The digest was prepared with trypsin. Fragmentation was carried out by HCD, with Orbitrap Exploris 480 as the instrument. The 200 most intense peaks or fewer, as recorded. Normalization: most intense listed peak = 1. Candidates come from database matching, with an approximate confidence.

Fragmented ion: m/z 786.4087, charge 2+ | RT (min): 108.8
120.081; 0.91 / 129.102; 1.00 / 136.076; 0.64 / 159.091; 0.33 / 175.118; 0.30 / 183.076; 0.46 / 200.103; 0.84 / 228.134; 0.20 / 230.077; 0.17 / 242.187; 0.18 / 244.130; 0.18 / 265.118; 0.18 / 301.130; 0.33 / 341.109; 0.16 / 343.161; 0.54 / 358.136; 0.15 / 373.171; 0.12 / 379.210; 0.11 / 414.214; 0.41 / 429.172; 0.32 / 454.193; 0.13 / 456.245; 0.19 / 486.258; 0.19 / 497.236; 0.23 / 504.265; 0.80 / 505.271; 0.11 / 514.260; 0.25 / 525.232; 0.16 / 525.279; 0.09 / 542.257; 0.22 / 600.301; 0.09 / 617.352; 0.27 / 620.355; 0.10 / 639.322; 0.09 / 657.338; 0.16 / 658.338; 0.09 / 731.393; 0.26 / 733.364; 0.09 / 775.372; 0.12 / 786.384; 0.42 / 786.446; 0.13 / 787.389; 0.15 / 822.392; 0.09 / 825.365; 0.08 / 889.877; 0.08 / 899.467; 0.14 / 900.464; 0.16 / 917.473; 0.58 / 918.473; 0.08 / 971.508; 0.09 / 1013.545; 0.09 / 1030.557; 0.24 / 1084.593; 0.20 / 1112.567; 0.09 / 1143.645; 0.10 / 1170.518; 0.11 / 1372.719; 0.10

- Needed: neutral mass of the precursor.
  First m/z − 1.00728, then × 2: 1570.803 Da.

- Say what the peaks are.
  504.265 -> y4; 617.352 -> y5 +I; 731.393 -> y6 +N; 917.473 -> y7 +W; 1030.557 -> y8 +I; 1143.645 -> y9 +L; 1372.719 -> y11 +ND; 200.103 -> b2 +AQ; 429.172 -> b4 +ND; 542.257 -> b5 +L; 486.258 -> y4-H2O; 899.467 -> y7-H2O; 183.076 -> b2-NH3; 525.232 -> b5-NH3; 514.260 -> a5; 228.134 -> int. NI; 230.077 -> int. ND; 242.187 -> int. IK; 244.130 -> int. KD; 301.130 -> int. WN; 343.161 -> int. NDL; 358.136 -> int. QND; 373.171 -> int. KDE; 414.214 -> int. IWN; 456.245 -> int. NDLI; 159.091 -> immonium W; 505.271 -> y4 M+1; 918.473 -> y7 M+1

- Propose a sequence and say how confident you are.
  AQNDLIWNIKDEL
How sure: 99%

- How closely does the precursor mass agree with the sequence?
  Using the theoretical m/z of 786.4068, one obtains an error of +2.4 ppm.